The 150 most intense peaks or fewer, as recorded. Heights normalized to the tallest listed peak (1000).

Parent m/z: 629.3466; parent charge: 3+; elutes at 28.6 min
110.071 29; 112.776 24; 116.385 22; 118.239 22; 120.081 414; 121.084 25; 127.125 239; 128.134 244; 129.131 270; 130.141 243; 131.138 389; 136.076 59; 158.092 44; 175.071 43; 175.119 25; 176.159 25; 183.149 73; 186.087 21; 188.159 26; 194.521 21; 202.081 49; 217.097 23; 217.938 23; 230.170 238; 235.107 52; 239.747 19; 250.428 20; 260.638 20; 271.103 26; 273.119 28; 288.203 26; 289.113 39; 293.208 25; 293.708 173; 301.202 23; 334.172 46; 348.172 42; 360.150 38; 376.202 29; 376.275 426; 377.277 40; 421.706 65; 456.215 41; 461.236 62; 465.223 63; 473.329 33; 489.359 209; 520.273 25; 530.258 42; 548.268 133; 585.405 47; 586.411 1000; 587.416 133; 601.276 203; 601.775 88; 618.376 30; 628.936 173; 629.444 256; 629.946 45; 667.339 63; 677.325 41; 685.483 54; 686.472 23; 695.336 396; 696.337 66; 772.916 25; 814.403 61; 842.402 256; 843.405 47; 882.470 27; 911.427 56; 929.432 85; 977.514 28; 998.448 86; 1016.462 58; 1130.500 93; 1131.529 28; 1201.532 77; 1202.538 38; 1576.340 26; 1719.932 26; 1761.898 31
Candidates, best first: {"(+229.16)-AC(+57.02)SFFSSNAVPLK(+229.16)": "99%"}
Modified residues: a TMT 6/10/11-plex tag on the N-terminus, carbamidomethylation on C2 and a TMT 6/10/11-plex tag on K13
Calculated mass: 1885.0174 Da
Cleavages seen: 12 of 12
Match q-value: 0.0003
Organism: Gallus gallus
Identified fragments: y1 = 376.275, y2 = 489.359, y3 = 586.411, y3++ = 293.708, y4 = 685.483, b1 = 301.202, b2 = 461.236, b3 = 548.268, b4 = 695.336, b5 = 842.402, b6 = 929.432, b7 = 1016.462, b8 = 1130.500, b9 = 1201.532, b3-H2O = 530.258, b4-H2O = 677.325, b6-H2O = 911.427, b7-H2O = 998.448, a3 = 520.273, a4 = 667.339, a5 = 814.403, NA-CO internal = 158.092, SS internal = 175.071, NA internal = 186.087, SN internal = 202.081, SF-H2O internal = 217.097, SF internal = 235.107, SSN-H2O internal = 271.103, SNA internal = 273.119, SSN internal = 289.113, SSNA internal = 360.150, immonium F = 120.081, cleaved tag = 230.170, reporter ion = 127.125, reporter ion = 128.134, reporter ion = 129.131, reporter ion = 130.141, reporter ion = 131.138, immonium F M+1 = 121.084, y1 M+1 = 377.277, y3 M+1 = 587.416, b4 M+1 = 696.337, b5 M+1 = 843.405, b9 M+1 = 1202.538

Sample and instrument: Origin (species): Gallus gallus. The digesting enzyme was trypsin. Instrument and fragmentation method: Q Exactive Plus, HCD.